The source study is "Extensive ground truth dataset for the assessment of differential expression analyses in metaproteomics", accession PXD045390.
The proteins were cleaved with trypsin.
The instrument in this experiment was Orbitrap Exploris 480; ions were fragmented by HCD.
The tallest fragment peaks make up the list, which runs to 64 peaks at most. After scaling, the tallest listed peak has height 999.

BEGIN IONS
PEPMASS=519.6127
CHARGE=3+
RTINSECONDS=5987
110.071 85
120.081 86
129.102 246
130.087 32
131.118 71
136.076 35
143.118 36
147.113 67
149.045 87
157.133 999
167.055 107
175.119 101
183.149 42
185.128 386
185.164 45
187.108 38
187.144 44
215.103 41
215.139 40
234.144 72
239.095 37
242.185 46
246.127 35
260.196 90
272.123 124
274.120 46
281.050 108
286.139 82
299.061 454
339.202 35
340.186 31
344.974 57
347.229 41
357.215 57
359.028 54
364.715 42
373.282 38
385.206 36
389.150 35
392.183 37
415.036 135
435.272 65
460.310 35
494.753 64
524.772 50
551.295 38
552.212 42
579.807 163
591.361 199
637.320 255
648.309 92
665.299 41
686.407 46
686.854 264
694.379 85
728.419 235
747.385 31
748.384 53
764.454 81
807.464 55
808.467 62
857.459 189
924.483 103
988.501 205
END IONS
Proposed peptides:
* AIVDGLMEHGVFIR (99%)
Molecular formula: C70H113N19O19S; Monoisotopic mass: 1555.8181 Da; Error: -1.2 ppm; Matched intensity: 55%; Backbone bonds with an ion: 10 of 13; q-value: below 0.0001; Measured neutral mass: 1555.816 Da
Peak identities: a2 157.13; b2 185.13; y12^2 686.85; y11^2 637.32; y6 728.42; y8 988.50; y5 591.36; y7 857.46; y10^2 579.81; internal VDG 272.12; y1 175.12; immonium F 120.08; immonium H 110.07; internal DGL 286.14; y3 435.27; y8^2 494.75; y6^2 364.72; internal VD 215.10; internal VD-CO 187.11; y9^2 551.30; internal IVDG 385.21
Looks chimeric with: LC(cam)DYILKL, charge 2, m/z 519.29; its peaks: y2 260.20; b2 274.12; y3 373.28; b3 389.15; b4 552.21; b5 665.30; y6 764.45; y7 924.48